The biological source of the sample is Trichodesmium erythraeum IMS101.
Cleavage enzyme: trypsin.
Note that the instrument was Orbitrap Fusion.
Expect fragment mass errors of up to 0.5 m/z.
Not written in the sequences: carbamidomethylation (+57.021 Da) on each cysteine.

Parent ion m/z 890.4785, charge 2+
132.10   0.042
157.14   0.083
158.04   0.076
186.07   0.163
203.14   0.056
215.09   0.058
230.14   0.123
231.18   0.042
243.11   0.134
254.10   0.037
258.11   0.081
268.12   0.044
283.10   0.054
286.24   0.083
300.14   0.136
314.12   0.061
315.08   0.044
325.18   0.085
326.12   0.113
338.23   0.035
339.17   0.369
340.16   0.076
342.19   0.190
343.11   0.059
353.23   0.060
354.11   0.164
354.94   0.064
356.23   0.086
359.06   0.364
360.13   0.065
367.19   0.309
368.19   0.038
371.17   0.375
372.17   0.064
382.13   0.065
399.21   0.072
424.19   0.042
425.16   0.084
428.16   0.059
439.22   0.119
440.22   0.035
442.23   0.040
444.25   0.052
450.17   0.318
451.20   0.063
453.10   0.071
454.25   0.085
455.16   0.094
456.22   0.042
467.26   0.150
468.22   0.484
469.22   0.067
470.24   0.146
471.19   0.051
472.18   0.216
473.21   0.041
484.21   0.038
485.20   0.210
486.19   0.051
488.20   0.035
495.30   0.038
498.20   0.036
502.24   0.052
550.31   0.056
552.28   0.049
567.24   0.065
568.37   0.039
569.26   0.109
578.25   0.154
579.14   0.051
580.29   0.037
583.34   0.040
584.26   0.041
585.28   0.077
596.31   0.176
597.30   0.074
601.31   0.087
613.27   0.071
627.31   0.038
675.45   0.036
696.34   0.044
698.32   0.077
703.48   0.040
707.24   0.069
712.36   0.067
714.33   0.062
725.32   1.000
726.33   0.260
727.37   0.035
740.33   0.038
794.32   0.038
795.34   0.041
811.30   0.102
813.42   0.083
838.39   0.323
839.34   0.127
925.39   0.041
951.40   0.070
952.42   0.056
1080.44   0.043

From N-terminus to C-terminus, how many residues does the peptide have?
Residues: 18.

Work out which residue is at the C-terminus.
Leucine or isoleucine, written L/I.

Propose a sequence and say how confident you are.
(pyro)-QAAITQEILEVVGGANAL
Est. probability: 99%
Other candidates: none close

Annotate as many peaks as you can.
132.10: y1
203.14: y2
254.10: b3
300.14: y3-NH3
339.17: a4
367.19: b4
368.19: b4 M+1
371.17: y4-NH3
372.17: y4-NH3 M+1
428.16: y5-NH3
450.17: b5-H2O
468.22: b5
469.22: b5 M+1
484.21: y6-H2O
485.20: y6-NH3
486.19: y6-NH3 M+1
502.24: y6
578.25: b6-H2O
579.14: b6-H2O M+1
583.34: y7-H2O
584.26: y7-NH3
596.31: b6
597.30: b6 M+1
601.31: y7
707.24: b7-H2O
725.32: b7
726.33: b7 M+1
838.39: b8
839.34: b8 M+1
951.40: b9
1080.44: b10

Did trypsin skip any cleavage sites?
Zero.

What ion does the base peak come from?
m/z 725.32 is identified as b7, representing the first 7 residues (QAAITQE), charge 1+.